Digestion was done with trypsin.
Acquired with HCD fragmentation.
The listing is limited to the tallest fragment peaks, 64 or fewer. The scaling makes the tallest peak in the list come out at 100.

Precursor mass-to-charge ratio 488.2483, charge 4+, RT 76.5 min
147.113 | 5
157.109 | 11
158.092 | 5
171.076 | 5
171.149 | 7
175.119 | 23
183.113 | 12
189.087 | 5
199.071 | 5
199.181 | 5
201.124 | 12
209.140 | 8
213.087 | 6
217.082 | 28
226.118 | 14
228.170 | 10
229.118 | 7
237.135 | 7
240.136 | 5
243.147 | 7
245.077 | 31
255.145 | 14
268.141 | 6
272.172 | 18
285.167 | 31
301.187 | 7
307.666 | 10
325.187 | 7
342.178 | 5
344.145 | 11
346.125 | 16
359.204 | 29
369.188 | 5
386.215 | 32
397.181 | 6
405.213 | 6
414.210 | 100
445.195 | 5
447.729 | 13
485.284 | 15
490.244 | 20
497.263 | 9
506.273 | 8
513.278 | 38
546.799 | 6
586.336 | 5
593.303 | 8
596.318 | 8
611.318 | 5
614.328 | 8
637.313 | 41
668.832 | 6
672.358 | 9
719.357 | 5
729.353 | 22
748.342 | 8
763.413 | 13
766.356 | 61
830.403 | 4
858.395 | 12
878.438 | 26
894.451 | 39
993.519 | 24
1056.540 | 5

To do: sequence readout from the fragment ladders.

The uncharged mass of the precursor at m/z 488.2483 (4+) is 1948.964 Da.

We read the y series from the C-terminus, starting from water plus a proton (19.018):
y1 175.119: +156.101 = R
y2 272.172: +97.053 = P
y3 359.204: +87.032 = S
y4 490.244: +131.040 = M
y5 637.313: +147.069 = F
y6 766.356: +129.043 = E
y7 894.451: +128.095 = K
y8 993.519: +99.068 = V
Delta mass, final y ion to intact peptide (MH+): 956.45 = an unread stretch

b ions read from the N-terminal end; the starting point is a proton (1.007):
b2 285.167: +284.160 = a gap, perhaps Q + R
b3 414.210: +129.043 = E
b4 513.278: +99.068 = V
b5 614.328: +101.050 = T
b6 729.353: +115.025 = D
b7 858.395: +129.042 = E
b9 1056.540: +198.145 = tentatively V + V

Joining the ladders at b 858.395 and y 993.519: 99.06 = V

From these steps alone: [gap 284.160]EVTDEVVKEFMSPR.

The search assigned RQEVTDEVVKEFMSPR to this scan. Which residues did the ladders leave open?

284.160 Da is RQ, whose residues add up to 284.160.
Whole peptide: calculated 1948.968 Da, measured 1948.964.

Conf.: 0.99
Peak assignments: 157.11 (y(1)-H2O), 158.09 (y(1)-NH3), 175.12 (y(1)), 183.11 (internal VT-H2O), 189.09 (internal TD-CO), 199.07 (internal TD-H2O), 201.12 (internal VT), 217.08 (internal TD), 228.17 (internal VK), 229.12 (internal EV), 245.08 (internal DE), 255.15 (y(2)-NH3), 268.14 (b(2)-NH3), 272.17 (y(2)), 285.17 (b(2)), 307.67 (b(5)^2), 342.18 (y(3)-NH3), 344.15 (internal DEV), 346.13 (internal TDE), 359.20 (y(3)), 386.22 (a(3)), 397.18 (b(3)-NH3), 405.21 (internal KEF), 414.21 (b(3)), 445.20 (internal EVTD), 447.73 (y(7)^2), 485.28 (a(4)), 490.24 (y(4)), 497.26 (y(8)^2), 513.28 (b(4)), 546.80 (y(9)^2), 596.32 (b(5)-H2O), 611.32 (y(10)^2), 614.33 (b(5)), 637.31 (y(5)), 668.83 (y(11)^2), 719.36 (y(12)^2), 729.35 (b(6)), 748.34 (y(6)-H2O), 766.36 (y(6)), 830.40 (a(7)), 858.40 (b(7)), 894.45 (y(7)), 993.52 (y(8)), 1056.54 (b(9))